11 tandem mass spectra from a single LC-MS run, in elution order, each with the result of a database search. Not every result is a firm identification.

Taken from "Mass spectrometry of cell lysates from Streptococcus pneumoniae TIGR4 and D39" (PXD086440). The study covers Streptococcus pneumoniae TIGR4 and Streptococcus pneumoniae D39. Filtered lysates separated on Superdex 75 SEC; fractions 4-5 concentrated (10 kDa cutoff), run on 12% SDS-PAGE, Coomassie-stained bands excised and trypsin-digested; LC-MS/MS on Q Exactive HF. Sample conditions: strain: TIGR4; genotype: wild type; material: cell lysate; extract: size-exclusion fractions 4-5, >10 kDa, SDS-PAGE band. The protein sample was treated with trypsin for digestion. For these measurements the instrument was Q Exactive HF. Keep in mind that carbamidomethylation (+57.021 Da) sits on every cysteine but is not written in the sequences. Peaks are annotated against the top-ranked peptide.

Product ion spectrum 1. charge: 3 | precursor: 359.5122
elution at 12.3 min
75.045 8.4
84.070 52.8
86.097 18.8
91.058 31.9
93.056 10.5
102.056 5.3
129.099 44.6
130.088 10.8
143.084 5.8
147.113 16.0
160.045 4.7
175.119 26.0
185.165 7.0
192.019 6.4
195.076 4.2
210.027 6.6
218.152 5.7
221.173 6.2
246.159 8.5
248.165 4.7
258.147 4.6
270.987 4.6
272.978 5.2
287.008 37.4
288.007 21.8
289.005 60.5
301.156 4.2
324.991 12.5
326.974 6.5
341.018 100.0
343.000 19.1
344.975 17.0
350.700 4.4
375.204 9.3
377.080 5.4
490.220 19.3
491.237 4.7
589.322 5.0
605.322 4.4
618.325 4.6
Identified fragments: 102.056: a1, 175.119: y1, 246.159: y2, 301.156: y5-NH3++, 375.204: y3, 490.220: y4, 618.325: y5
Best hit: EEVTKDEAR (confidence 0.90)

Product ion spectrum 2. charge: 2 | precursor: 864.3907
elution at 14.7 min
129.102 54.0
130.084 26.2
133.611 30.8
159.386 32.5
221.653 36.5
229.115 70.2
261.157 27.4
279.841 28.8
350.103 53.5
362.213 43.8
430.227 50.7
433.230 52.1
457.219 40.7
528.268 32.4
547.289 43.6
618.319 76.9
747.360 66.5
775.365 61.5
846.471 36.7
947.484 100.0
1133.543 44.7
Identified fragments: 129.102: y1-H2O, 130.084: y1-NH3, 261.157: y2, 350.103: internal SM[Oxidation]D, 547.289: y5, 618.319: y6, 747.360: y7, 947.484: y9
Best hit: ASSM[Oxidation]DSSVTVEANATNK (confidence 0.90)

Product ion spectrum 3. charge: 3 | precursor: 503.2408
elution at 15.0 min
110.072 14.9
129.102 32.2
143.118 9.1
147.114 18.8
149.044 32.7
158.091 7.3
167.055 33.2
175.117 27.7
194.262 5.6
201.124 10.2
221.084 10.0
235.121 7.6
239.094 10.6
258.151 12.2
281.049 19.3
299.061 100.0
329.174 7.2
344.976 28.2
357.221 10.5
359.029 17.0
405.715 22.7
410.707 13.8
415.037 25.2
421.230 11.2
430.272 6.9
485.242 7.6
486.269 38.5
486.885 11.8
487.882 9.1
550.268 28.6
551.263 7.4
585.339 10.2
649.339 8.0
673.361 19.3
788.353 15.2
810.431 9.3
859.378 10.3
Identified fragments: 158.091: y1-NH3, 175.117: y1, 421.230: y3, 486.269: y4-CH4SO, 550.268: y4, 585.339: y5-CH4SO, 649.339: y5, 788.353: b7, 859.378: b8
Best hit: KAEQTDDAVEVM[Oxidation]R (confidence 0.90)

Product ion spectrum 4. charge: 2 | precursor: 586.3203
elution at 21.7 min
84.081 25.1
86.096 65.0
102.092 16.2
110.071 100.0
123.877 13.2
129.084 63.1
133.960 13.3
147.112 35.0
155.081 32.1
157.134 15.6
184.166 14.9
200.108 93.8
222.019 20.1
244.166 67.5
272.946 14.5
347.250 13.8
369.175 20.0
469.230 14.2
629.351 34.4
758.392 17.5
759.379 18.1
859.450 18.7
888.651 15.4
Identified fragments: 84.081: immonium K-NH3, 86.096: immonium L/I, 147.112: y1, 244.166: y2, 629.351: y6, 758.392: y7, 859.450: y8
Best hit: GAALTEGSIQPK (confidence 0.90)

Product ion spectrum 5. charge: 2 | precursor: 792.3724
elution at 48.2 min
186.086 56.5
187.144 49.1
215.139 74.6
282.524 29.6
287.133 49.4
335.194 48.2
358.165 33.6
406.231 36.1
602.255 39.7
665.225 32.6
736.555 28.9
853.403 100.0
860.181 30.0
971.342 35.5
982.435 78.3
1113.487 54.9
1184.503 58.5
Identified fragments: 186.086: internal GQ, 187.144: a2, 215.139: b2, 287.133: internal TGQ, 335.194: y3, 406.231: y4, 853.403: y9, 982.435: y10, 1113.487: y11, 1184.503: y12
Best hit: ITGQAMEGGGFEATSK (confidence 0.90)

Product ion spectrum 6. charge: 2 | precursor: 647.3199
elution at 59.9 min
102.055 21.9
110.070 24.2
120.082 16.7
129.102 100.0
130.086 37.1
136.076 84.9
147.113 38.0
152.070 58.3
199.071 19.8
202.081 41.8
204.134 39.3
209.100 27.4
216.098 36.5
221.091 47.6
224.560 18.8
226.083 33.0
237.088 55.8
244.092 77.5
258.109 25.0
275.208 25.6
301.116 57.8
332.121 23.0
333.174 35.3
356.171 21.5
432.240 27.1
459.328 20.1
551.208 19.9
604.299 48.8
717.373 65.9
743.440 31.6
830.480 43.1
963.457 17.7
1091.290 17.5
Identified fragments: 102.055: immonium E, 129.102: y1-H2O, 130.086: y1-NH3, 136.076: immonium Y, 147.113: y1, 204.134: y2, 216.098: a2, 221.091: internal GY, 226.083: b2-H2O, 244.092: b2, 301.116: b3, 333.174: y3, 432.240: y4, 604.299: y6, 717.373: y7
Best hit: NEGYIIGDVEGK (confidence 0.99)

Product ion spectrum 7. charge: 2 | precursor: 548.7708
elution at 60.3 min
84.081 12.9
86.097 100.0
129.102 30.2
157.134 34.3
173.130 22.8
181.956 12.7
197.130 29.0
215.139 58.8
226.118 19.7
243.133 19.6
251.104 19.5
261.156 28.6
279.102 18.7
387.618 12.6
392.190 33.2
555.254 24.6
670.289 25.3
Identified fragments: 84.081: immonium K-NH3, 86.097: immonium L/I, 129.102: y1-H2O, 215.139: a2, 243.133: b2, 261.156: y2, 392.190: y3, 555.254: y4, 670.289: y5
Best hit: ELAIDYMNK (confidence 0.99)

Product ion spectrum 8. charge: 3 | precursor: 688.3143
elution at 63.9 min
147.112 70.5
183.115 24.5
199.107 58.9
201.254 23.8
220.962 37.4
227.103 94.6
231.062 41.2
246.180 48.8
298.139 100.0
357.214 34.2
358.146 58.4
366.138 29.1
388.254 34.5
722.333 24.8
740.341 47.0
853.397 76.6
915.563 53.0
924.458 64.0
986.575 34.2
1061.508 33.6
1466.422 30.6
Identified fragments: 147.112: y1, 199.107: internal PE-CO, 227.103: internal PE, 246.180: y2, 298.139: internal PEA, 357.214: y3-H2O, 358.146: b3, 722.333: y6-H2O, 740.341: y6, 853.397: y15++, 924.458: y8, 1061.508: y9
Best hit: MPEAVEEESHALSYDEVK (confidence 0.90)

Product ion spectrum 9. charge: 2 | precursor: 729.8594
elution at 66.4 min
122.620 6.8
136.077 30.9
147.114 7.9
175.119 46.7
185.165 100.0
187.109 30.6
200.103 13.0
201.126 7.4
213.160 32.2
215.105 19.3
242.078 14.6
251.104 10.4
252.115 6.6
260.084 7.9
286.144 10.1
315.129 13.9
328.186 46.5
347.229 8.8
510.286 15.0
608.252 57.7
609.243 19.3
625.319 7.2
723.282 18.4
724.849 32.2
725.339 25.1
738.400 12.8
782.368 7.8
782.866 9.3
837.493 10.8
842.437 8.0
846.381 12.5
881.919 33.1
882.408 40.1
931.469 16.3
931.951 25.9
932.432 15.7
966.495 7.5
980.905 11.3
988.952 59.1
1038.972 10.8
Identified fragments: 136.077: immonium Y, 147.114: y1, 242.078: b3-H2O, 260.084: b3, 347.229: y3, 510.286: y4, 625.319: y5, 738.400: y6
Best hit: GSDYAQVIDYSIK (confidence 0.90)

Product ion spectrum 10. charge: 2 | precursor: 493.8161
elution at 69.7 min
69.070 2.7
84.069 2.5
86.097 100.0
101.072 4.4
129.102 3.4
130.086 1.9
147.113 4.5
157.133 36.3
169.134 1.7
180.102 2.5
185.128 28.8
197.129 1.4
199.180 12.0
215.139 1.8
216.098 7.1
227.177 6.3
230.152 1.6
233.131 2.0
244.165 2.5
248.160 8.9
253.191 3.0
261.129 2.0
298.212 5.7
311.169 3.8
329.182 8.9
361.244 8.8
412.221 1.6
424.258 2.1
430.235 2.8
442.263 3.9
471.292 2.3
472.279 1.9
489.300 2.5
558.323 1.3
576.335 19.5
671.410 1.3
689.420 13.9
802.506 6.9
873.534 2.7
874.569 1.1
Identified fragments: 86.097: immonium L/I, 101.072: immonium Q, 129.102: y1-H2O, 130.086: y1-NH3, 147.113: y1, 157.133: a2, 185.128: b2, 197.129: internal LT-H2O, 199.180: internal IL-CO, 215.139: internal LT, 216.098: internal SQ, 227.177: internal IL, 230.152: y2-H2O, 248.160: y2, 298.212: b3, 311.169: internal LSQ-H2O, 329.182: internal LSQ, 361.244: y3, 442.263: internal ILSQ, 471.292: y4-H2O, 472.279: y4-NH3, 489.300: y4, 558.323: y5-H2O, 576.335: y5, 671.410: y6-H2O, 689.420: y6, 802.506: y7, 873.534: y8
Best hit: LAILSQLTK (confidence 0.99)

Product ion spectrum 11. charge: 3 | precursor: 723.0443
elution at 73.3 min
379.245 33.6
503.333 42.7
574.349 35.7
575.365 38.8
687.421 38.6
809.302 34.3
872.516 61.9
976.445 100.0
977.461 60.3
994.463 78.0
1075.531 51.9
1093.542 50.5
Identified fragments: 574.349: y6, 872.516: y9, 976.445: b11-H2O, 994.463: b11, 1075.531: b12-H2O, 1093.542: b12
Best hit: AVVHGDVDGGSVMAGQIAGLVSK (confidence 0.60); alternatively anything else (confidence 0.40)